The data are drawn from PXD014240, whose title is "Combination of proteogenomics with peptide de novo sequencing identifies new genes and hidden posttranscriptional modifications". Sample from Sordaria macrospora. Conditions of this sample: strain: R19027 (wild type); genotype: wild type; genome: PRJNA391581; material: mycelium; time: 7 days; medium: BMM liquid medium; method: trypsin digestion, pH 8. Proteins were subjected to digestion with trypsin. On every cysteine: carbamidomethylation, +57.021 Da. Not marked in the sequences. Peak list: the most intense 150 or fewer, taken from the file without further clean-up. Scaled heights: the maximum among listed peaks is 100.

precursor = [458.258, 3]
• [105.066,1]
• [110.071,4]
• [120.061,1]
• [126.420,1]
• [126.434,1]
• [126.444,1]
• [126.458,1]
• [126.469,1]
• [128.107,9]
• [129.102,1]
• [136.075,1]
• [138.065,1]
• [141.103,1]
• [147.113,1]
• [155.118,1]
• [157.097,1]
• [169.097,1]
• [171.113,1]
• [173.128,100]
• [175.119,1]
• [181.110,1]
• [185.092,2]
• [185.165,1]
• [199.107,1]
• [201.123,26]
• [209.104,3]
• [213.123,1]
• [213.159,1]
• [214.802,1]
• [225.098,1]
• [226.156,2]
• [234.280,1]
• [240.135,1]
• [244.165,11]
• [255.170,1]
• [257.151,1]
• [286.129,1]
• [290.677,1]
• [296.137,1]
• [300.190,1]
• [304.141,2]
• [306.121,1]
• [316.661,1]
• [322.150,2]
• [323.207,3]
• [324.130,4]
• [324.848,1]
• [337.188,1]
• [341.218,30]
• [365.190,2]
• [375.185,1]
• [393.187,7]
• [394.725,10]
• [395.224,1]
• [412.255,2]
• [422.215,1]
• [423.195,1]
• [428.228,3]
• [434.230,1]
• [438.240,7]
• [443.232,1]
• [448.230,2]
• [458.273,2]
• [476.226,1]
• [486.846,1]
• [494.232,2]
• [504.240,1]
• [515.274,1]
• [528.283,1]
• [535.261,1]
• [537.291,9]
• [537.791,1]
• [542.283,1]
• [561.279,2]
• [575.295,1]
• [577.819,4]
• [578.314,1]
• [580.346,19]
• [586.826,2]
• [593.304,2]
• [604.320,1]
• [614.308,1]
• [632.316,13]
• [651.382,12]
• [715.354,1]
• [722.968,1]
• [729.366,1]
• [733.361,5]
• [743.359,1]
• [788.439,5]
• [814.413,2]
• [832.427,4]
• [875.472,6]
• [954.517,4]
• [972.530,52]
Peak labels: y1 +K = 147.11 | y2 +P = 244.17 | y3 +P = 341.22 | y3++ = 171.11 | y4 +A = 412.26 | y6 +PA = 580.35 | y6++ = 290.68 | y7 +A = 651.38 | y8 +H = 788.44 | y8++ = 394.73 | y9 +S = 875.47 | y9++ = 438.24 | y10 +P = 972.53 | y11++ +T = 537.29 | y12++ +V = 586.83 | b2 +SI = 201.12 | b3 +V = 300.19 | y1-H2O = 129.10 | y2-H2O = 226.16 | y3-H2O = 323.21 | y10-H2O = 954.52 | y11-H2O++ = 528.28 | y12-H2O++ = 577.82 | a2 = 173.13 | int(AP-CO) = 141.10 | int(PS-CO) = 157.10 | int(AP) = 169.10 | int(HA-CO) = 181.11 | int(PS) = 185.09 | int(IV-CO) = 185.17 | int(TP) = 199.11 | int(HA) = 209.10 | int(IV) = 213.16 | int(SH) = 225.10 | int(APA) = 240.14 | int(SHA) = 296.14 | int(PSH-H2O) = 304.14 | int(PSH) = 322.15 | int(PAAP) = 337.19 | int(PSHA) = 393.19 | int(TPSH) = 423.20 | int(PSHAPA) = 561.28 | immonium H = 110.07 | y8++ iso1 = 395.22 | y11++ iso1 = 537.79
Interpretation: SIVTPSHAPAAPPK
Match confidence: 0.99
Mods: none | Monoisotopic mass: 1371.7510 Da | Matched intensity: 83% | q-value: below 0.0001 | Neutral mass: 1371.752 Da